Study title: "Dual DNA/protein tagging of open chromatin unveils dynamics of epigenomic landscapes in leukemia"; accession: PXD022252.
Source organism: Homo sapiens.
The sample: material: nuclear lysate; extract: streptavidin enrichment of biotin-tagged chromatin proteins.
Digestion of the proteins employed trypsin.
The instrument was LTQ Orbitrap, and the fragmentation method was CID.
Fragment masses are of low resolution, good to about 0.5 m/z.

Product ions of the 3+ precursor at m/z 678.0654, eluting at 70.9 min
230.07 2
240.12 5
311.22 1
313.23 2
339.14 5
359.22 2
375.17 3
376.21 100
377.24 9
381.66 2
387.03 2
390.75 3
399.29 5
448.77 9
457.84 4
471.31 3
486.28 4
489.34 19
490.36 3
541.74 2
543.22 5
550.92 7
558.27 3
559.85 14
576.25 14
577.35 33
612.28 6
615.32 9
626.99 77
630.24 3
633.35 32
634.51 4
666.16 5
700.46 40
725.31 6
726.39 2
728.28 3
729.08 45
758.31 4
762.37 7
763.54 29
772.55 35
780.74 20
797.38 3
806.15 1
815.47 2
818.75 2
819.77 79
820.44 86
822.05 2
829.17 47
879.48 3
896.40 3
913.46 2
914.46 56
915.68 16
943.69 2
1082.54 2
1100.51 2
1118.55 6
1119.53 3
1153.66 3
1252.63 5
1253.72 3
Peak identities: {"376.21": "y1", "489.34": "y2", "576.25": "y3", "633.35": "y4", "390.75": "y5++", "879.48": "y6", "1118.55": "y9", "559.85": "y9++", "780.74": "y13++", "728.28": "b4", "914.46": "b6", "1082.54": "b8", "541.74": "b8++", "1153.66": "b9", "577.35": "b9++", "1252.63": "b10", "626.99": "b10++", "700.46": "b11++", "729.08": "b12++", "772.55": "b13++", "829.17": "b14++", "471.31": "y2-H2O", "558.27": "y3-H2O", "615.32": "y4-H2O", "762.37": "y5-H2O", "550.92": "y9-H2O++", "797.38": "b5-H2O", "896.40": "b6-H2O", "763.54": "b13-H2O++", "819.77": "b14-H2O++", "377.24": "y1 13C", "490.36": "y2 13C", "634.51": "y4 13C", "1119.53": "y9 13C", "1253.72": "b10 13C"}
Candidate peptides:
#1 (tmt)-LEQQSVPAAVFGSLK(tmt): confident
Elemental formula: C87[13C]8H156N20[15N]2O26
Calculated monoisotopic mass: 2031.1770 Da
Mass error: -1.3 ppm
Backbone bonds with an ion: 10 of 14
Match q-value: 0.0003
Taxon: Homo sapiens
Measured neutral mass: 2031.174 Da
Order not fixed by the main ion series: L1-E2, S5-V6, P7-A8